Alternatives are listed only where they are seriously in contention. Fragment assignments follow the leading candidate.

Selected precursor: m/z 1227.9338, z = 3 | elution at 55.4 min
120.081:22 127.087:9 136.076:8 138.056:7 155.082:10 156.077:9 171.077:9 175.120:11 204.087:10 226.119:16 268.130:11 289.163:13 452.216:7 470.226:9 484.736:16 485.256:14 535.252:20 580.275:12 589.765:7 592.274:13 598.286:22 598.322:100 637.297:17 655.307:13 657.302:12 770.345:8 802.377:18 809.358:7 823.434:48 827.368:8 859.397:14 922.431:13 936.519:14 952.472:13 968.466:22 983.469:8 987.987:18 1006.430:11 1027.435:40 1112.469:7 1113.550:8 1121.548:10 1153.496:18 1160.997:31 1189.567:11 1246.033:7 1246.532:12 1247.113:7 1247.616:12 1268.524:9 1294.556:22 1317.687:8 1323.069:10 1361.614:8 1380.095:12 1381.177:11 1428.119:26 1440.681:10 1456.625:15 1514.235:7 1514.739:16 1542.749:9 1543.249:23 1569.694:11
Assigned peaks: 598.322: y5; 823.434: y7 +PQ; 936.519: y8 +L; 1317.687: y11 +FSF; 987.987: y18^2; 1121.548: y21^2 +P[+15.9949]PG; 1247.113: y24^2 +PPG; 1514.235: y30^2; 1542.749: y31^2 +G; 598.286: b7; 655.307: b8 +G; 922.431: b11 +PP[+15.9949]G; 1440.681: b17; 580.275: b7-H2O; 637.297: b8-H2O; 226.119: int. AGP; 268.130: int. GPP[+15.9949]; 452.216: int. PPQE; 535.252: int. PP[+15.9949]GPP[+15.9949]G; 120.081: immonium F; 1247.616: y24^2 13C; 1514.739: y30^2 13C; 1543.249: y31^2 13C
Proposed peptide: TGDAGPVGPP[+15.9949]GPP[+15.9949]GPPGP[+15.9949]PGPPSGGFDFSFLPQPPQEK - 0.20; or TGDAGPVGP[+15.9949]PGPP[+15.9949]GPPGPP[+15.9949]GPPSGGFDFSFLPQPPQEK - 0.20; or another sequence or form - 0.60
Too few site-determining ions to place the modification firmly.
Measured neutral mass: 3680.780 Da

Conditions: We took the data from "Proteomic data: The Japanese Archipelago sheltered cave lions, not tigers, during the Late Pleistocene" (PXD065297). Sample details: organism: Panthera tigris; material: bone; setting: modern museum specimen; extract: ammonium bicarbonate extraction, trypsin digestion. Peptides were generated by digestion with trypsin. The fragmentation method was HCD, and the measurements were made on Orbitrap Exploris 480.